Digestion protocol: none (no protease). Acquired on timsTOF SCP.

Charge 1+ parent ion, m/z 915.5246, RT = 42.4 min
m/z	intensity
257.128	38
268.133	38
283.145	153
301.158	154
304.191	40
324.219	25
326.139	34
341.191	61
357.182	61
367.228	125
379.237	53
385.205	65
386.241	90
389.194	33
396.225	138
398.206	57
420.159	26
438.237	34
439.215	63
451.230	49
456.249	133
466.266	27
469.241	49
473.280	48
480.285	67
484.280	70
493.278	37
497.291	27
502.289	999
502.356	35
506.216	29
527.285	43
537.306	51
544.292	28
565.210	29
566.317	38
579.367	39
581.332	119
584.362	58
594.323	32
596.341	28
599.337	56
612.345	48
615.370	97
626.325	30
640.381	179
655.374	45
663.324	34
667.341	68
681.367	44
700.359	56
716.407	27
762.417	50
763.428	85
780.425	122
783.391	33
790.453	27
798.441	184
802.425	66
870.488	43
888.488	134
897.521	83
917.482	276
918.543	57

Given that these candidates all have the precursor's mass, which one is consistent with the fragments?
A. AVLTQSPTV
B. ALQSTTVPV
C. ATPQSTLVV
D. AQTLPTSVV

D
Ion matches (b and y): 1 for A, 1 for B, 2 for C and 7 for D.

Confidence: firm
Fragment assignments: y3 at 304.191, y5 at 502.289, y6 at 615.370, y7 at 716.407, b3 at 301.158, b6 at 612.345, b8 at 798.441, y5-H2O at 484.280, b4-H2O at 396.225, b5-H2O at 493.278, b6-H2O at 594.323, b7-H2O at 681.367, b8-H2O at 780.425, prec-H2O at 897.521, int PTSV at 385.205